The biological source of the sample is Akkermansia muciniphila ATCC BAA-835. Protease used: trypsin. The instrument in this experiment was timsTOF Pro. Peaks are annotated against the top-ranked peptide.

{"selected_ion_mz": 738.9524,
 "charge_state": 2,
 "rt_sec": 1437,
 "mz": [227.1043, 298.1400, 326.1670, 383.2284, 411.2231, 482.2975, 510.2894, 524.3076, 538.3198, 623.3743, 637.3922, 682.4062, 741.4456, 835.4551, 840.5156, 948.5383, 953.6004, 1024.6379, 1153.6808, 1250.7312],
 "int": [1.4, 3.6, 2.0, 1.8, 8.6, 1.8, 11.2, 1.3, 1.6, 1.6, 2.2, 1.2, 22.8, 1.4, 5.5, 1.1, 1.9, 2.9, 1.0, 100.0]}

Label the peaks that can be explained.
741.4456 → y7
840.5156 → y8 +V
953.6004 → y9 +L
1024.6379 → y10 +A
1153.6808 → y11 +E
1250.7312 → y12 +P
682.4062 → y13 2+ +I
524.3076 → b5
637.3922 → b6 +L
227.1043 → int. PE
298.1400 → int. PEA
411.2231 → int. IPEA
510.2894 → int. PEALV
538.3198 → int. PVEIV

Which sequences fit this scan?
LIPEALVPVEIVGK
Chance of being right: 99%

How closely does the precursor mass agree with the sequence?
Calculation gives m/z 738.9554, hence an error of -4.1 ppm.

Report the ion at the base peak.
mz=1250.7312; ion=y12; description=the last 12 residues (PEALVPVEIVGK), charge 1+

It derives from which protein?
Catalase (Amuc_2070, B2UPA8), residues 357 to 370.

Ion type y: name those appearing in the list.
y7, y8, y9, y10, y11, y12 and y13.